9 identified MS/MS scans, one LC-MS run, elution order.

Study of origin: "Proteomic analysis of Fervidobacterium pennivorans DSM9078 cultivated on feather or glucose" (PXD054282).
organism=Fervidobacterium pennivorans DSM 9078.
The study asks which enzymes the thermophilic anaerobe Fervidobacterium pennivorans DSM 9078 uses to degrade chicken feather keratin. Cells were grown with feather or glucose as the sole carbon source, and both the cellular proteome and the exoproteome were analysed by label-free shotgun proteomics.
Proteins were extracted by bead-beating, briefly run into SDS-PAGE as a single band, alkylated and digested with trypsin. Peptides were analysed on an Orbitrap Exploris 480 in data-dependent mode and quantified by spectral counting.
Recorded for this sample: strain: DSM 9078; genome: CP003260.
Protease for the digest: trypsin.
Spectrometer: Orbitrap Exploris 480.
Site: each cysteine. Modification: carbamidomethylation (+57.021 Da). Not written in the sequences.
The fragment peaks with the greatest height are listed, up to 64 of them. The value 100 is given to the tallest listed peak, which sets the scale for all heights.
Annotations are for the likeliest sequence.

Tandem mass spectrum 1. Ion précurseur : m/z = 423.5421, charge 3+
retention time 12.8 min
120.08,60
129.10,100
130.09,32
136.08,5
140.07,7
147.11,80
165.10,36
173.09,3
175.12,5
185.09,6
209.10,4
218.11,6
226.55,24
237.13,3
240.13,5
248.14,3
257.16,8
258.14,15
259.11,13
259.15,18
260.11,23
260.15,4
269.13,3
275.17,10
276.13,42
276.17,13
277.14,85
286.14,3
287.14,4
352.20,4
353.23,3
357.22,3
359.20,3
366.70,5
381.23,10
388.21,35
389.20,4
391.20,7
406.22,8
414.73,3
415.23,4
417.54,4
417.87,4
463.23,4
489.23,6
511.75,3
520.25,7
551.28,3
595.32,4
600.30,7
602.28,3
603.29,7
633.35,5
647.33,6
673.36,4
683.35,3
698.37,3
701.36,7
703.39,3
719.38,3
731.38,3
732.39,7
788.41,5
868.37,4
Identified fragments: 147.11 -> y1 +K | 731.38 -> y6 | 788.41 -> y7 +G | 463.23 -> y8^2 +H | 520.25 -> y10^2 +GG | 129.10 -> y1-18 | 130.09 -> y1-17 | 511.75 -> y10-17^2 | 269.13 -> b3-18 | 868.37 -> b9-18 | 417.54 -> parent-18^3 | 136.08 -> immonium Y | 417.87 -> parent-18^3+i
Top hit: QTGGHGQYGHVK - 90%

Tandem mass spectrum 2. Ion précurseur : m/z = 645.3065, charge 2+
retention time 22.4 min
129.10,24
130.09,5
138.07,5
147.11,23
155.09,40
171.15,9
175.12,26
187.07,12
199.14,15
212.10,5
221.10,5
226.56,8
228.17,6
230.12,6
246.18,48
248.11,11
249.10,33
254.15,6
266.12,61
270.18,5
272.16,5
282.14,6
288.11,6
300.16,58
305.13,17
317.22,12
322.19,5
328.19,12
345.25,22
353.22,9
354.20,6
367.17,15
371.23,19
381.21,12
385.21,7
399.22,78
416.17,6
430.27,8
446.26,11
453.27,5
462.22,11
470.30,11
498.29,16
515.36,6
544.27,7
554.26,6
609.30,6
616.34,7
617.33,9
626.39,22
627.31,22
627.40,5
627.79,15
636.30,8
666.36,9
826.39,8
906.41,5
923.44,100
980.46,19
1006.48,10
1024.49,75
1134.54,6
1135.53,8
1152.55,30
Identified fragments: 175.12 -> y1 +R | 666.36 -> y6 | 826.39 -> y7 +C | 923.44 -> y8 +P | 462.22 -> y8^2 | 1024.49 -> y9 +T | 1152.55 -> y10 +Q | 266.12 -> b2 +HQ | 367.17 -> b3 +T | 906.41 -> y8-17 | 1006.48 -> y9-18 | 1134.54 -> y10-18 | 1135.53 -> y10-17 | 248.11 -> b2-18 | 249.10 -> b2-17 | 636.30 -> parent-18^2
Top hit: HQTPCGASYLR - 99%

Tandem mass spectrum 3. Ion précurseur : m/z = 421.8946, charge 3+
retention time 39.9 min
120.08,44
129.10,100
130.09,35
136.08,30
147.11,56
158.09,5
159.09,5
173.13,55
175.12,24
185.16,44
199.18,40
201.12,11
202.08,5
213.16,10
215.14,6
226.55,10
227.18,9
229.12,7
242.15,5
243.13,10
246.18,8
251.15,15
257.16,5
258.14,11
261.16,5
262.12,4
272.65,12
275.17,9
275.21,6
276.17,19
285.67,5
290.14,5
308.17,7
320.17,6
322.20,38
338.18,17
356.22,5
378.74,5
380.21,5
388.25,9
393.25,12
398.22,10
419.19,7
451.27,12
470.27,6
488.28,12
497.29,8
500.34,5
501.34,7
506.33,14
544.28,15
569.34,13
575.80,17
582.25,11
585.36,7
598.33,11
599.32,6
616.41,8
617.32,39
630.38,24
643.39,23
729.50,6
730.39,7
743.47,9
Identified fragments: 175.12 -> y1 +R | 290.14 -> y2 +D | 419.19 -> y3 +E | 582.25 -> y4 +Y | 575.80 -> y9^2 | 569.34 -> b5 | 158.09 -> y1-17 | 276.17 -> b5-18^2 | 136.08 -> immonium Y
Top hit: IGRLEIYEDR - 90%

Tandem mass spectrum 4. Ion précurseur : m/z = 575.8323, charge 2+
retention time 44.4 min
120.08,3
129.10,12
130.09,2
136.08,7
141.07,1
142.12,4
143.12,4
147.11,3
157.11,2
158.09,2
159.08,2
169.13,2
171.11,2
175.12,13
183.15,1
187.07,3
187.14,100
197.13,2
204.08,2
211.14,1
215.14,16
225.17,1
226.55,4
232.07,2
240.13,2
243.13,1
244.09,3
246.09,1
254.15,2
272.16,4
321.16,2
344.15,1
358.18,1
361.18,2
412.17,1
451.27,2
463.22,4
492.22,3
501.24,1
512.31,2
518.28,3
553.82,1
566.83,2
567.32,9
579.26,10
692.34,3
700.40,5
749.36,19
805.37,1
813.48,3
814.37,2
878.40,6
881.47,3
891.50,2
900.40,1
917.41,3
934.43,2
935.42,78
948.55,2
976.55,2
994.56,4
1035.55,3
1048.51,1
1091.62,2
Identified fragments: 175.12 -> y1 +R | 451.27 -> y3 +IY | 881.47 -> y7 | 994.56 -> y8 +L | 700.40 -> b6 | 813.48 -> b7 +I | 976.55 -> b8 +Y | 157.11 -> y1-18 | 158.09 -> y1-17 | 321.16 -> y2-17 | 948.55 -> a8 | 566.83 -> parent-18^2 | 567.32 -> parent-17^2 | 136.08 -> immonium Y
Top hit: RLTISEIYR - 90%
Probable second peptide in the scan: TIGEGLSMGER/2 at m/z 575.28, with 215.14 -> b2 | 272.16 -> b3 | 361.18 -> y3 | 492.22 -> y4 | 579.26 -> y5 | 692.34 -> y6 | 749.36 -> y7 | 878.40 -> y8 | 935.42 -> y9 | 1048.51 -> y10

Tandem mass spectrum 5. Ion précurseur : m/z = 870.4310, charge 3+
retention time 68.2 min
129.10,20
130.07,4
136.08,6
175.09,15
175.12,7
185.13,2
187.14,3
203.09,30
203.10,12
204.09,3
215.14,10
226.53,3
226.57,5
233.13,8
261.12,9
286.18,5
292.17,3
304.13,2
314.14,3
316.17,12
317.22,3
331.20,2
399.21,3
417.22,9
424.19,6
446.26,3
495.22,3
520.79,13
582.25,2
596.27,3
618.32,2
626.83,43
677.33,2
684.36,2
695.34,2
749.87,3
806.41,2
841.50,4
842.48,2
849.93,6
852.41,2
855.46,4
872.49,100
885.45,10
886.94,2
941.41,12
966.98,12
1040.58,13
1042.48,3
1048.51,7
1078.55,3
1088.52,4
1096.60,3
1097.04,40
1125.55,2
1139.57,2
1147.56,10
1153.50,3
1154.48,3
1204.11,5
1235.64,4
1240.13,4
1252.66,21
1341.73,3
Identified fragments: 175.12 -> y1 +R | 1040.58 -> y8 | 520.79 -> y8^2 | 1252.66 -> y10 +PD | 626.83 -> y10^2 | 684.36 -> y11^2 +D | 749.87 -> y12^2 +M | 806.41 -> y13^2 +L | 849.93 -> y14^2 +S | 885.45 -> y15^2 +A | 966.98 -> y16^2 +Y | 1048.51 -> y17^2 +Y | 1097.04 -> y18^2 +P | 1147.56 -> y19^2 +T | 1204.11 -> y20^2 +I | 203.09 -> b2 +MA | 316.17 -> b3 +I | 417.22 -> b4 +T | 677.33 -> b6 +PY | 1235.64 -> y10-17 | 618.32 -> y10-17^2 | 1088.52 -> y18-17^2 | 399.21 -> b4-18 | 175.09 -> a2 | 185.13 -> int AI | 187.14 -> int IT-28 | 215.14 -> int IT | 233.13 -> int PY-28 | 261.12 -> int PY | 286.18 -> int AIT | 424.19 -> int PYY | 495.22 -> int PYYA | 695.34 -> int PYYASL | 136.08 -> immonium Y
Top hit: MAITPYYASLMDPDNPKCPIRR - 99%

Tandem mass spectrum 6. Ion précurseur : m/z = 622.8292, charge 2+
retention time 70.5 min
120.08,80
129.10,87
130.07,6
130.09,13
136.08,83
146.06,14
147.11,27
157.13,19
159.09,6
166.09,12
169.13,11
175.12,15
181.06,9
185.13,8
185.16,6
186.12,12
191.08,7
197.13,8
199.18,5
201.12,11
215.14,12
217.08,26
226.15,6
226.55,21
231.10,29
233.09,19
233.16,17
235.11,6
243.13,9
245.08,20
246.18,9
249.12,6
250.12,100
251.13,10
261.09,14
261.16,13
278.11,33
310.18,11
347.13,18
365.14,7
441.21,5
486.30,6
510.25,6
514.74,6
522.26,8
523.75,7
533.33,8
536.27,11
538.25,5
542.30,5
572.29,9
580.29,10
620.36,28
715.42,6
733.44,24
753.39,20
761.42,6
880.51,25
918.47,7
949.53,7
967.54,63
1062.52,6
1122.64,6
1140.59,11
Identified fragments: 147.11 -> y1 +K | 246.18 -> y2 +V | 533.33 -> y5 +SSL | 620.36 -> y6 +S | 733.44 -> y7 +L | 880.51 -> y8 +F | 967.54 -> y9 +S | 278.11 -> b2 +NY | 365.14 -> b3 +S | 129.10 -> y1-18 | 130.09 -> y1-17 | 949.53 -> y9-18 | 261.09 -> b2-17 | 347.13 -> b3-18 | 250.12 -> a2 | 201.12 -> int LS | 233.16 -> int FL-28 | 235.11 -> int SF | 261.16 -> int FL | 120.08 -> immonium F | 136.08 -> immonium Y
Top hit: NYSFLSSSLVK - 99%

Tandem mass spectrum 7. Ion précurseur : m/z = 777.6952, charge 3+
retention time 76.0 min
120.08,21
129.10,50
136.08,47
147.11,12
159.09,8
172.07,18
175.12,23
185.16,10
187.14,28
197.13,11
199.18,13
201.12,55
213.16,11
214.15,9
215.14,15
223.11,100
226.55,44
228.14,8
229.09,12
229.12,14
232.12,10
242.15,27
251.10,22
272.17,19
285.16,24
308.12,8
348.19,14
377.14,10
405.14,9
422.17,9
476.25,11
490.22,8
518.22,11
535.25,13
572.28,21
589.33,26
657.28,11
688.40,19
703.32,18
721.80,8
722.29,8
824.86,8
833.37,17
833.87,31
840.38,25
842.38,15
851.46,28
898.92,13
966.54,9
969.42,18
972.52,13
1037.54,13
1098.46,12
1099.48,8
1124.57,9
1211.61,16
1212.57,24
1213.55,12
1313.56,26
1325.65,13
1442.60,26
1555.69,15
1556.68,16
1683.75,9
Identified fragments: 175.12 -> y1 +R | 572.28 -> y4 +SFY | 703.32 -> y5 +M | 840.38 -> y6 +H | 969.42 -> y7 +E | 1098.46 -> y8 +E | 1313.56 -> y10 +TN | 657.28 -> y10^2 | 1442.60 -> y11 +E | 721.80 -> y11^2 | 1555.69 -> y12 +L | 1683.75 -> y13 +Q | 842.38 -> y13^2 | 898.92 -> y14^2 +I | 251.10 -> b2 +SY | 308.12 -> b3 +G | 422.17 -> b4 +N | 535.25 -> b5 +L | 833.37 -> y13-18^2 | 833.87 -> y13-17^2 | 405.14 -> b4-17 | 518.22 -> b5-17 | 223.11 -> a2 | 172.07 -> int GN | 214.15 -> int IQ-28 | 228.14 -> int NL | 242.15 -> int IQ | 285.16 -> int GNL | 120.08 -> immonium F | 136.08 -> immonium Y
Top hit: SYGNLIQLETNEEHMSFYR - 99%

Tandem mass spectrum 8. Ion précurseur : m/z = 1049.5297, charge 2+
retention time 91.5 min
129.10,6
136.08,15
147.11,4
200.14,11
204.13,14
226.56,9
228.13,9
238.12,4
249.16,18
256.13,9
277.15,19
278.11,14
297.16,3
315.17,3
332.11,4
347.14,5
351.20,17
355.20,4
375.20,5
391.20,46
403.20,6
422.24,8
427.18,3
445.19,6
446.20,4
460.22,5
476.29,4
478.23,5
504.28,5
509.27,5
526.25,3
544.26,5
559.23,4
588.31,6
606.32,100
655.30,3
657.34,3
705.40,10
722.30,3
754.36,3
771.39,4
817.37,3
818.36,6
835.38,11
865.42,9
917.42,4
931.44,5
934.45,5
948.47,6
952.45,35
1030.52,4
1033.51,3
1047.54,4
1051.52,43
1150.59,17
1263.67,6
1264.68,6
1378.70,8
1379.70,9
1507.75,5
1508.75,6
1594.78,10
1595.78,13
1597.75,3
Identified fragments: 147.11 -> y1 +K | 204.13 -> y2 +G | 351.20 -> y3 +F | 422.24 -> y4 +A | 509.27 -> y5 +S | 606.32 -> y6 +P | 705.40 -> y7 +V | 865.42 -> y8 +C | 952.45 -> y9 +S | 1051.52 -> y10 +V | 1150.59 -> y11 +V | 1263.67 -> y12 +L | 1378.70 -> y13 +D | 1507.75 -> y14 +E | 1594.78 -> y15 +S | 277.15 -> b2 +IY | 391.20 -> b3 +N | 504.28 -> b4 +L | 835.38 -> b7 +SED | 948.47 -> b8 +L | 1047.54 -> b9 +V | 129.10 -> y1-18 | 588.31 -> y6-18 | 934.45 -> y9-18 | 1033.51 -> y10-18 | 817.37 -> b7-18 | 818.36 -> b7-17 | 931.44 -> b8-17 | 1030.52 -> b9-17 | 249.16 -> a2 | 476.29 -> a4 | 200.14 -> int NL-28 | 228.13 -> int NL | 238.12 -> int PSA-18 | 256.13 -> int PSA | 278.11 -> int YN | 297.16 -> int NLS-18 | 315.17 -> int NLS | 332.11 -> int SED | 347.14 -> int VSC | 355.20 -> int VPSA | 403.20 -> int PSAF | 445.19 -> int LSED | 460.22 -> int PSAFG | 478.23 -> int YNLS | 136.08 -> immonium Y | 1264.68 -> y12+i | 1379.70 -> y13+i | 1508.75 -> y14+i | 1595.78 -> y15+i
Top hit: IYNLSEDLVVSCVPSAFGK - 99%

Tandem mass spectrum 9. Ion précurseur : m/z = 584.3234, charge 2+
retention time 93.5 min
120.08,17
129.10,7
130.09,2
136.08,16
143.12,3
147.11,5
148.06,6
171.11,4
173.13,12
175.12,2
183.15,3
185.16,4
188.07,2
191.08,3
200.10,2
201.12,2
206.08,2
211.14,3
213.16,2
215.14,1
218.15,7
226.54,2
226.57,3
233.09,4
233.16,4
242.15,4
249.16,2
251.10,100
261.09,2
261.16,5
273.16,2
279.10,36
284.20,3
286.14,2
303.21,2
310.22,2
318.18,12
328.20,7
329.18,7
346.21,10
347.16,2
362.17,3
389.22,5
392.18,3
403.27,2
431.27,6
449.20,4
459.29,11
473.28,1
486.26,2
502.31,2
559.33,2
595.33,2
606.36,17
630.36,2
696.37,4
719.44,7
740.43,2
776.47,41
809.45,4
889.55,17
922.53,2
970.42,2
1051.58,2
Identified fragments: 147.11 -> y1 +K | 218.15 -> y2 +A | 346.21 -> y3 +Q | 459.29 -> y4 +L | 606.36 -> y5 +F | 719.44 -> y6 +L | 776.47 -> y7 +G | 889.55 -> y8 +L | 279.10 -> b2 +DY | 392.18 -> b3 +L | 449.20 -> b4 +G | 129.10 -> y1-18 | 130.09 -> y1-17 | 201.12 -> y2-17 | 328.20 -> y3-18 | 329.18 -> y3-17 | 261.09 -> b2-18 | 251.10 -> a2 | 143.12 -> int LG-28 | 171.11 -> int LG | 200.10 -> int QA | 233.16 -> int LF-28 | 242.15 -> int LQ | 261.16 -> int LF | 284.20 -> int LGL | 318.18 -> int GLF | 389.22 -> int FLQ | 431.27 -> int LGLF | 120.08 -> immonium F | 136.08 -> immonium Y
Top hit: DYLGLFLQAK - 99%